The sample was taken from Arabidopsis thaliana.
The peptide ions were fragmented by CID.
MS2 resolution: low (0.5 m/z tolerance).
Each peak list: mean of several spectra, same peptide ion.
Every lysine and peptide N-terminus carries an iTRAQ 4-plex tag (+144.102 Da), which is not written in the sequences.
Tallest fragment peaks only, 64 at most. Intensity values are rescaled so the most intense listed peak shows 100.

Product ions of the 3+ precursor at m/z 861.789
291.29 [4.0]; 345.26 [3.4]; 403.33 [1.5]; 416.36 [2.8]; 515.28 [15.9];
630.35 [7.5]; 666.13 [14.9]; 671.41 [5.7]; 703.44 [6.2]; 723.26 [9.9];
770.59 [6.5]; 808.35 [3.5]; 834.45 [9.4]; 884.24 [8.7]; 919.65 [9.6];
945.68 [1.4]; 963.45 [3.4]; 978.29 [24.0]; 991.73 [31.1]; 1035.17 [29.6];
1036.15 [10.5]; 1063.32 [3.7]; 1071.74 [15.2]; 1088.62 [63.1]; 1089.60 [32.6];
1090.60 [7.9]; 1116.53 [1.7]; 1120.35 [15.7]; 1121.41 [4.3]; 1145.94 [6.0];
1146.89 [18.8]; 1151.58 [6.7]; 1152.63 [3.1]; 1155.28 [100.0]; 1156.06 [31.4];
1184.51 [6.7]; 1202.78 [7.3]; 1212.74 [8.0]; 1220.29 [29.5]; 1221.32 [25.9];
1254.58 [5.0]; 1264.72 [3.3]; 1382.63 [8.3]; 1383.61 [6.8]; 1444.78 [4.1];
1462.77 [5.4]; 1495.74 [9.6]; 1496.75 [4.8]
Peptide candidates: {"AEVASSGASSFDELPDALKEK": "very strong"}
Mods: only the fixed ones; Molecular formula: C104[13C]9H183N26[15N]3O39; Bonds covered: 10 of 20; Organism: Arabidopsis thaliana; Order taken from the database: V3-A4, S5-G7, S9-F11, P15-E20
Assignments: y1 291.29 | b2 345.26 | a3 416.36 | b4 515.28 | y9(2+) 666.13 | b6-18 671.41 | y10(2+) 723.26 | y13(2+) 884.24 | y14(2+) 919.65 | y16(2+) or y6 991.73 | y17(2+) 1035.17 | y7-17 1071.74 | y7 1088.62 | y7 M+1 1089.60 | y19(2+) 1120.35 | b20(2+) 1146.89 | y20(2+) 1184.51 | b13 1382.63 | b13 M+1 1383.61 | b14 1495.74 | b14 M+1 1496.75